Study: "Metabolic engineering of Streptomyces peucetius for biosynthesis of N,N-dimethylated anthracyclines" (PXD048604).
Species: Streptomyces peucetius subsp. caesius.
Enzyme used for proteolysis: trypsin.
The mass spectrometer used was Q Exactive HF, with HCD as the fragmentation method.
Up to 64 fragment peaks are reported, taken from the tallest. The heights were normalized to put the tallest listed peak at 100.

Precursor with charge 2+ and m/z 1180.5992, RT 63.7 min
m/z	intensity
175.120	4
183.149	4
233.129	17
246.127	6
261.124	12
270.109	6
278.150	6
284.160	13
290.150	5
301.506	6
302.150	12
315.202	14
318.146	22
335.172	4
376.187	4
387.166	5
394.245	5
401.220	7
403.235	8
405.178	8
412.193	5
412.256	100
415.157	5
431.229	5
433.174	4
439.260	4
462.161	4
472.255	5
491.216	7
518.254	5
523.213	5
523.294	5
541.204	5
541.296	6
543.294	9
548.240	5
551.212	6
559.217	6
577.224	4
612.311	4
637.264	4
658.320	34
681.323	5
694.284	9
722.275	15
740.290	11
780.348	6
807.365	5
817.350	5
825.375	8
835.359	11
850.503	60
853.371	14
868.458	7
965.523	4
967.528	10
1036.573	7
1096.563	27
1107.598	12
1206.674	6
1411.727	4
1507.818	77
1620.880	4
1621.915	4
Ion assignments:
mz,ion
315.202,y3
412.256,y4
541.296,y5
850.503,y8
965.523,y9
1036.573,y10
1107.598,y11
1206.674,y12
1507.818,y15
1620.880,y16
577.224,b6
740.290,b7
853.371,b8
394.245,y4-H2O
523.294,y5-H2O
462.161,b5-H2O
559.217,b6-H2O
722.275,b7-H2O
835.359,b8-H2O
825.375,a8
233.129,PY-CO internal
261.124,PY internal
270.109,DGP internal
302.150,PGF internal
318.146,GPY internal
401.220,PGFV internal
431.229,GPYL internal
433.174,YDGP internal
472.255,PGFVA internal
543.294,PGFVAA internal
ID: SGYDGPYLPGFVAADPIVEPPAK 0.99
Precursor mass error: +4.3 ppm | Intensity explained: 66% | Bonds covered: 11 of 22 | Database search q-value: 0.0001 | Stretches of unproven order: S1-P6, P9-F11, P16-V18, P21-K23